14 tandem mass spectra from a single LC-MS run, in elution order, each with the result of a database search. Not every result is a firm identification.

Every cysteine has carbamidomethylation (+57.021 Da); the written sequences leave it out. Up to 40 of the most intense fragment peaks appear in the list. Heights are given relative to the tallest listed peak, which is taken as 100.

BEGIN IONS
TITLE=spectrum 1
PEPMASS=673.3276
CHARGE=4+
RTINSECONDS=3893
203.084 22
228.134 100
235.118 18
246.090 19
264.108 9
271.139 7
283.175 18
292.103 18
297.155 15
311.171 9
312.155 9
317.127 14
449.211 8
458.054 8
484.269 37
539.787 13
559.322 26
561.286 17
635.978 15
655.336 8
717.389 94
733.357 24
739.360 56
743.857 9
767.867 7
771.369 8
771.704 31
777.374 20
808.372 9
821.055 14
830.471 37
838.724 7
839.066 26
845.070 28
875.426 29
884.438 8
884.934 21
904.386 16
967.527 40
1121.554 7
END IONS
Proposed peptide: GVAM[+15.9949]NPVDHPHGGGNHQHIGTPSTVR isolated at M+2
Estimated confidence: 55%
Alternative assignments: another sequence or form (prob. 45%)
Peak identities:
* 559.322 = y5
* 717.389 = y7
* 830.471 = y8
* 967.527 = y9
* 484.269 = y9++
* 821.055 = y23+++
* 228.134 = b3
* 838.724 = b25+++
* 539.787 = y10-NH3++
* 311.171 = b4-CH4SO
* 235.118 = internal HP
* 312.155 = internal PVD
* 449.211 = internal PVDH

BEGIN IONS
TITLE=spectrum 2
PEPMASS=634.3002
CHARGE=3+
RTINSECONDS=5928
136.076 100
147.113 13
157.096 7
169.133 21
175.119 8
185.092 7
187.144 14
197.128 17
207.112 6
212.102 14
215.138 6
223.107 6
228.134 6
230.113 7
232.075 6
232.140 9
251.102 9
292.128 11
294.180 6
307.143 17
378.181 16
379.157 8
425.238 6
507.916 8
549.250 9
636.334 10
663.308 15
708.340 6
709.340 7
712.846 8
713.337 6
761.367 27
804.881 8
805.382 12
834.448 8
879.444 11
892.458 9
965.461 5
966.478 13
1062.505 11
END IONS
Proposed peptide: AGYSPVLDCHTAHIACK isolated at M+1
Estimated confidence: 99%
Modifications: only the fixed ones
Share of listed intensity explained: 66%
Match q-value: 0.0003
Peak identities:
* 147.113 = y1
* 307.143 = y2
* 378.181 = y3
* 549.250 = y9++
* 663.308 = y11++
* 712.846 = y12++
* 761.367 = y13++
* 804.881 = y14++
* 292.128 = b3
* 379.157 = b4
* 157.096 = internal SP-CO
* 169.133 = internal PV-CO
* 185.092 = internal SP
* 197.128 = internal PV
* 223.107 = internal YS-CO
* 232.075 = internal AC
* 251.102 = internal YS
* 425.238 = internal PVLD
* 136.076 = imm(Y)
* 805.382 = y14++ isotope

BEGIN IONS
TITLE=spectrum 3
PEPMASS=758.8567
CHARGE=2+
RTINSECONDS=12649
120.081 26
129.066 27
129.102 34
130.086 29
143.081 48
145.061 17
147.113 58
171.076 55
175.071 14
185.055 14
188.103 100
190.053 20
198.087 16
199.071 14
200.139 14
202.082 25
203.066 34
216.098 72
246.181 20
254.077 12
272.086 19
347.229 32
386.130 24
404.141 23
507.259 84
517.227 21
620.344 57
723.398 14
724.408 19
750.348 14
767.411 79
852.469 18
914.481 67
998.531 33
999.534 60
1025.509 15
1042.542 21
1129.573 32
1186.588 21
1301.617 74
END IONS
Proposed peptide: NTN[+0.9840]GSQFFICTVK
Estimated confidence: 99%
Modifications: deamidation on N3
Share of listed intensity explained: 64%
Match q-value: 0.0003
Peak identities:
* 147.113 = y1
* 246.181 = y2
* 347.229 = y3
* 507.259 = y4
* 620.344 = y5
* 767.411 = y6
* 914.481 = y7
* 1042.542 = y8
* 1129.573 = y9
* 1186.588 = y10
* 1301.617 = y11
* 216.098 = b2
* 129.102 = y1-H2O
* 130.086 = y1-NH3
* 1025.509 = y8-NH3
* 198.087 = b2-H2O
* 199.071 = b2-NH3
* 188.103 = a2
* 750.348 = parent-NH3++
* 145.061 = internal GS
* 120.081 = imm(F)

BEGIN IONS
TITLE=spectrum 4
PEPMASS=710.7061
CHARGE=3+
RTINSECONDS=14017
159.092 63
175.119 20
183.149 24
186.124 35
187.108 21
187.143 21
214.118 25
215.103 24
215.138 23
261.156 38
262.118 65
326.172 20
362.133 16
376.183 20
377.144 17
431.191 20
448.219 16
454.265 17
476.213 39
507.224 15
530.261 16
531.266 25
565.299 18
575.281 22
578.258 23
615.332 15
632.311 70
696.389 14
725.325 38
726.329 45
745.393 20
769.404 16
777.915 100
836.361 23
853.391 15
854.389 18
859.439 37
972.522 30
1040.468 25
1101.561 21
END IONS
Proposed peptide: VDFNVPLDKELNITNNQR isolated at M+1
Estimated confidence: 99%
Modifications: none
Share of listed intensity explained: 63%
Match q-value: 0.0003
Peak identities:
* 175.119 = y1
* 531.266 = y4
* 632.311 = y5
* 745.393 = y6
* 859.439 = y7
* 972.522 = y8
* 1101.561 = y9
* 615.332 = y10++
* 777.915 = y13++
* 215.103 = b2
* 476.213 = b4
* 575.281 = b5
* 769.404 = y13-NH3++
* 187.108 = a2
* 448.219 = a4
* 186.124 = internal NV-CO
* 187.143 = internal IT-CO
* 214.118 = internal NV
* 215.138 = internal IT
* 262.118 = internal FN
* 326.172 = internal PLD
* 377.144 = internal DFN
* 454.265 = internal PLDK
* 696.389 = internal PLDKEL

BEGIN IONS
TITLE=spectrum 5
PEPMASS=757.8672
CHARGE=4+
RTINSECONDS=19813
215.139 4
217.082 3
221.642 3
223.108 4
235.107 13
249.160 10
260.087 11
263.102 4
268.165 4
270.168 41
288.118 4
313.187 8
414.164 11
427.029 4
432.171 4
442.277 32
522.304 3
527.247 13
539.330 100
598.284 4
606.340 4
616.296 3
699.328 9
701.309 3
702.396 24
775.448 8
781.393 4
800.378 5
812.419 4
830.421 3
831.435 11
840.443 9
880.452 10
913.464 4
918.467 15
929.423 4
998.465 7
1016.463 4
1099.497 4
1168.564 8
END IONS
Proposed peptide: SGDATIATLTPSKPMCVESYSEYPPLGR isolated at M+1
Estimated confidence: 90%
Modifications: only the fixed ones
Share of listed intensity explained: 78%
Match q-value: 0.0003
Peak identities:
* 442.277 = y4
* 221.642 = y4++
* 539.330 = y5
* 270.168 = y5++
* 702.396 = y6
* 831.435 = y7
* 918.467 = y8
* 1168.564 = y10
* 260.087 = b3
* 432.171 = b5
* 616.296 = b7
* 830.421 = b9
* 522.304 = y5-NH3
* 414.164 = b5-H2O
* 527.247 = b6-H2O
* 598.284 = b7-H2O
* 699.328 = b8-H2O
* 812.419 = b9-H2O
* 913.464 = b10-H2O
* 215.139 = internal TI
* 217.082 = internal ES
* 268.165 = internal PLG
* 288.118 = internal DAT
* 313.187 = internal PSK
* 701.309 = internal PSKPMC

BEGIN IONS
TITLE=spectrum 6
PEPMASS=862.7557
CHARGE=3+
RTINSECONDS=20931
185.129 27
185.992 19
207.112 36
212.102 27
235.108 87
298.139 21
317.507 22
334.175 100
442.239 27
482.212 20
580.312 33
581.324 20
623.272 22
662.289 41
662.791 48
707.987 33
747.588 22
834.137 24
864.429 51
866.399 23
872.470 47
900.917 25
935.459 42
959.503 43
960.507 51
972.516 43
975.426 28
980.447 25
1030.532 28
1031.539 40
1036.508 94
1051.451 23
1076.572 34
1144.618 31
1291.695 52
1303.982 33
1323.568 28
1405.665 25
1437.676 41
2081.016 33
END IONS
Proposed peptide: IENHEGVSNIDDIITASDGIM[+15.9949]VAR isolated at M+1
Estimated confidence: 90%
Modifications: oxidation on M21
Share of listed intensity explained: 30%
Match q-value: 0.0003
Peak identities:
* 864.429 = y8
* 935.459 = y9
* 1036.508 = y10
* 623.272 = b5
* 866.399 = b8
* 980.447 = b9
* 1323.568 = b12
* 662.289 = b12++
* 972.516 = y10-CH4SO
* 482.212 = b9-NH3++
* 662.791 = b12++ isotope

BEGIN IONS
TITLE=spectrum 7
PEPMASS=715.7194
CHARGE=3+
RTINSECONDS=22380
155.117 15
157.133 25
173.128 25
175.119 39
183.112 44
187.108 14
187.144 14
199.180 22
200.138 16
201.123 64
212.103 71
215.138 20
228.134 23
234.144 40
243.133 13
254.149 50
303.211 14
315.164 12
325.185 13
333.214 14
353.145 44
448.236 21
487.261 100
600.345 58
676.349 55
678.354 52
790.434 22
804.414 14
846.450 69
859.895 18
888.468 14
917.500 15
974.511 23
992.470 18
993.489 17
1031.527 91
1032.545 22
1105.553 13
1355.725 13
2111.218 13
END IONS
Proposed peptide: GIDVQQVSLVINYDIPTNR isolated at M+1
Estimated confidence: 85%
Alternative assignments: another sequence or form (prob. 15%)
Modifications: none
Share of listed intensity explained: 18%
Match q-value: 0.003
Peak identities:
* 175.119 = y1
* 487.261 = y4
* 600.345 = y5
* 992.470 = y8
* 1105.553 = y9

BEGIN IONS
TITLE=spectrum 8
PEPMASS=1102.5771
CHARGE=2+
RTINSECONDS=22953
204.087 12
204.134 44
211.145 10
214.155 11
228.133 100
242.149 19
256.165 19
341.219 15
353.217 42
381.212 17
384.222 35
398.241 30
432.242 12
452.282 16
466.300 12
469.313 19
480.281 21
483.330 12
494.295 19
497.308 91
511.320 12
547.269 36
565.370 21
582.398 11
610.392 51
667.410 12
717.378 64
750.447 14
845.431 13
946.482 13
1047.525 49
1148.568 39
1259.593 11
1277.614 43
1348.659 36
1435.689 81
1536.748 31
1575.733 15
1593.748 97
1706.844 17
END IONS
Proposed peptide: GVVQLLGTSAETTTQGLDDLGK isolated at M+1
Estimated confidence: 99%
Modifications: none
Share of listed intensity explained: 83%
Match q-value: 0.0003
Peak identities:
* 204.134 = y2
* 432.242 = y4
* 547.269 = y5
* 717.378 = y7
* 845.431 = y8
* 946.482 = y9
* 1047.525 = y10
* 1148.568 = y11
* 1277.614 = y12
* 1348.659 = y13
* 1435.689 = y14
* 1536.748 = y15
* 1593.748 = y16
* 1706.844 = y17
* 256.165 = b3
* 384.222 = b4
* 497.308 = b5
* 610.392 = b6
* 667.410 = b7
* 1259.593 = y12-H2O
* 1575.733 = y16-H2O
* 480.281 = b5-NH3
* 750.447 = b8-H2O
* 469.313 = a5
* 582.398 = a6
* 214.155 = internal QL-CO
* 228.133 = internal VQ
* 242.149 = internal QL
* 341.219 = internal VQL

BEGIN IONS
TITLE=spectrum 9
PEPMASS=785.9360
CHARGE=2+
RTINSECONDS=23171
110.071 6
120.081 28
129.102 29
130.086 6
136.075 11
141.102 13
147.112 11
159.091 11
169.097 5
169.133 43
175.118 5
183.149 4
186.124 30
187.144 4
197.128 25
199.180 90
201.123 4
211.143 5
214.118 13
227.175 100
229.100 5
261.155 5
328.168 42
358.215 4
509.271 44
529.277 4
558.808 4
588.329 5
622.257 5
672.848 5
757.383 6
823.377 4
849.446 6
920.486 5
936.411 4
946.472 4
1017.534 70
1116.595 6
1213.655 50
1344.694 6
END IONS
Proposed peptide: IIMPVPAFNVIN[+0.9840]GGK
Estimated confidence: 90%
Modifications: deamidation on N12
Share of listed intensity explained: 90%
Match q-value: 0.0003
Peak identities:
* 147.112 = y1
* 261.155 = y3
* 588.329 = y6
* 849.446 = y8
* 920.486 = y9
* 1017.534 = y10
* 509.271 = y10++
* 1116.595 = y11
* 558.808 = y11++
* 1213.655 = y12
* 1344.694 = y13
* 672.848 = y13++
* 227.175 = b2
* 358.215 = b3
* 129.102 = y1-H2O
* 130.086 = y1-NH3
* 186.124 = y2-H2O
* 199.180 = a2
* 141.102 = internal PA-CO
* 169.097 = internal PA
* 169.133 = internal PV-CO
* 197.128 = internal PV
* 214.118 = internal NV
* 229.100 = internal MP
* 328.168 = internal MPV
* 529.277 = internal PAFNV
* 120.081 = imm(F)

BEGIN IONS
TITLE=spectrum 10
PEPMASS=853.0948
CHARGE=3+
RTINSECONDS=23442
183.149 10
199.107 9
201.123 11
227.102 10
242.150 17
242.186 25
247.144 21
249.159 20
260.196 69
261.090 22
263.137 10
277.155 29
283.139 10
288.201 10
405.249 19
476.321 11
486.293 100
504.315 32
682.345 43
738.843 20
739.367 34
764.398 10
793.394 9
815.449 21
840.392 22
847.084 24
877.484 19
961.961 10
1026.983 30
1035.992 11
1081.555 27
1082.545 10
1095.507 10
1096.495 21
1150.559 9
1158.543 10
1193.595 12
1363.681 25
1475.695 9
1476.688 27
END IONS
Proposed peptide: KLYVMEISDNPGQHESLEPELK isolated at M+1
Estimated confidence: 99%
Modifications: none
Share of listed intensity explained: 77%
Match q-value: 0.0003
Peak identities:
* 260.196 = y2
* 486.293 = y4
* 815.449 = y7
* 1081.555 = y9
* 1363.681 = y12
* 682.345 = y12++
* 739.367 = y13++
* 840.392 = y15++
* 1026.983 = y18++
* 242.186 = b2
* 405.249 = b3
* 504.315 = b4
* 764.398 = b6
* 877.484 = b7
* 1193.595 = b10
* 1035.992 = b18++
* 476.321 = a4
* 847.084 = parent-NH3+++
* 199.107 = internal EP-CO
* 201.123 = internal IS
* 227.102 = internal EP
* 249.159 = internal LY-CO
* 261.090 = internal ME
* 263.137 = internal YV
* 277.155 = internal LY
* 283.139 = internal PGQ

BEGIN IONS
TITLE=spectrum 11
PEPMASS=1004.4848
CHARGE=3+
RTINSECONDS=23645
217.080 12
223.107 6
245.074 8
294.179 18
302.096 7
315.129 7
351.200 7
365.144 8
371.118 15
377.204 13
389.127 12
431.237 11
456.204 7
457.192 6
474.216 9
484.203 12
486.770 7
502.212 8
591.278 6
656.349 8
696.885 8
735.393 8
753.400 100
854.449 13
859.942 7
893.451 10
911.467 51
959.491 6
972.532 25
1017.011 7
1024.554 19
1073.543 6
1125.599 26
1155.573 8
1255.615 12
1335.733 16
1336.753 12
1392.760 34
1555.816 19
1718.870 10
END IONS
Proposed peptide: GDESLSNYLDAQYYGPITIGTPPQHFK
Estimated confidence: 75%
Alternative assignments: another sequence or form (prob. 25%)
Peak identities:
* 294.179 = y2
* 431.237 = y3
* 656.349 = y5
* 753.400 = y6
* 377.204 = y6++
* 854.449 = y7
* 911.467 = y8
* 1024.554 = y9
* 1125.599 = y10
* 1335.733 = y12
* 1392.760 = y13
* 696.885 = y13++
* 1555.816 = y14
* 1718.870 = y15
* 859.942 = y15++
* 959.491 = y17++
* 1017.011 = y18++
* 1073.543 = y19++
* 1255.615 = y22++
* 302.096 = b3
* 389.127 = b4
* 502.212 = b5
* 893.451 = y8-H2O
* 371.118 = b4-H2O
* 484.203 = b5-H2O
* 474.216 = a5
* 217.080 = internal ES
* 245.074 = internal DE
* 315.129 = internal DAQ
* 365.144 = internal SNY

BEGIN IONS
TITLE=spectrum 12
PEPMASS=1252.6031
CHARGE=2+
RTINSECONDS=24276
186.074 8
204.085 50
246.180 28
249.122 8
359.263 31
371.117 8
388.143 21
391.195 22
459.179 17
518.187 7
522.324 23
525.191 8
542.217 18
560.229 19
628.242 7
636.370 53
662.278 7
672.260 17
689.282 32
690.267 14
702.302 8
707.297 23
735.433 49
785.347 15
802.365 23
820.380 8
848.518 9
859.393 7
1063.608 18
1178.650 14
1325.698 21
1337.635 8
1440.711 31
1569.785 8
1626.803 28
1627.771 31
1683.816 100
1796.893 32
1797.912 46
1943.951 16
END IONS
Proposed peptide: ATNGDTFLGGEDFDNTIVNYLVK isolated at M+1
Estimated confidence: 99%
Modifications: none
Share of listed intensity explained: 75%
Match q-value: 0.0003
Peak identities:
* 246.180 = y2
* 359.263 = y3
* 522.324 = y4
* 636.370 = y5
* 735.433 = y6
* 848.518 = y7
* 1063.608 = y9
* 1178.650 = y10
* 1325.698 = y11
* 1440.711 = y12
* 1569.785 = y13
* 1626.803 = y14
* 1683.816 = y15
* 1796.893 = y16
* 1943.951 = y17
* 459.179 = b5
* 560.229 = b6
* 707.297 = b7
* 820.380 = b8
* 542.217 = b6-H2O
* 689.282 = b7-H2O
* 690.267 = b7-NH3
* 802.365 = b8-H2O
* 859.393 = b9-H2O
* 249.122 = internal TF
* 388.143 = internal TNGD
* 391.195 = internal NYL

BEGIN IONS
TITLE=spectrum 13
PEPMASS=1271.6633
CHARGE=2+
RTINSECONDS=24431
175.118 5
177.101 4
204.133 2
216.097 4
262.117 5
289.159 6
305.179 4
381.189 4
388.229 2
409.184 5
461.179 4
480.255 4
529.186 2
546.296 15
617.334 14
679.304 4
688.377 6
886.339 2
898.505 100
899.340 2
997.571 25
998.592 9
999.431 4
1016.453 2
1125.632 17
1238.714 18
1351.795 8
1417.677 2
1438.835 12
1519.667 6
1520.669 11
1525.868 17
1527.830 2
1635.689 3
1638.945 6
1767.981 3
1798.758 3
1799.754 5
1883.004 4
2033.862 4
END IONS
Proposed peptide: TNTNDLDELSSLLQVPLAAGTVNR isolated at M+1
Estimated confidence: 95%
Modifications: none
Share of listed intensity explained: 76%
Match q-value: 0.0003
Peak identities:
* 175.118 = y1
* 289.159 = y2
* 388.229 = y3
* 546.296 = y5
* 617.334 = y6
* 688.377 = y7
* 898.505 = y9
* 997.571 = y10
* 1125.632 = y11
* 1238.714 = y12
* 1351.795 = y13
* 1438.835 = y14
* 1525.868 = y15
* 1638.945 = y16
* 1767.981 = y17
* 1883.004 = y18
* 216.097 = b2
* 1016.453 = b9
* 529.186 = b5-NH3
* 886.339 = b8-NH3
* 999.431 = b9-NH3

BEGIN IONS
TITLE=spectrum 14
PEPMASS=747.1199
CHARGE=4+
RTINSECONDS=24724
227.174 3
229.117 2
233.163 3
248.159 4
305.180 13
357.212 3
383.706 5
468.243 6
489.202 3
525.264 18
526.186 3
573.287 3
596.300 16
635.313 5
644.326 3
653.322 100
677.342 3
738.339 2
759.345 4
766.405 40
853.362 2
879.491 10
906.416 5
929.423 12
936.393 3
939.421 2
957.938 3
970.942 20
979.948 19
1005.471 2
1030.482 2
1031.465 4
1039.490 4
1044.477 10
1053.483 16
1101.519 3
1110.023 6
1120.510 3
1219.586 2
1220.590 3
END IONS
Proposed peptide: LDKTDADFVDVIHSDADTFLLGAGYGTK isolated at M+1
Estimated confidence: 99%
Modifications: none
Share of listed intensity explained: 90%
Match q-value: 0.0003
Peak identities:
* 248.159 = y2
* 305.180 = y3
* 468.243 = y4
* 525.264 = y5
* 596.300 = y6
* 653.322 = y7
* 766.405 = y8
* 383.706 = y8++
* 879.491 = y9
* 229.117 = b2
* 357.212 = b3
* 573.287 = b5
* 644.326 = b6
* 759.345 = b7
* 906.416 = b8
* 1120.510 = b10
* 1219.586 = b11
* 929.423 = b17++
* 979.948 = b18++
* 1053.483 = b19++
* 1110.023 = b20++
* 635.313 = y7-H2O
* 970.942 = b18-H2O++
* 1044.477 = b19-H2O++
* 1101.519 = b20-NH3++
* 227.174 = internal LL
* 1220.590 = b11 isotope

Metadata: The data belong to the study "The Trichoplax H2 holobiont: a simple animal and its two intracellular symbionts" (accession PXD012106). Species of origin: Trichoplax sp. H2. Enzyme: trypsin. The spectra come from Q Exactive, and fragmentation was by HCD.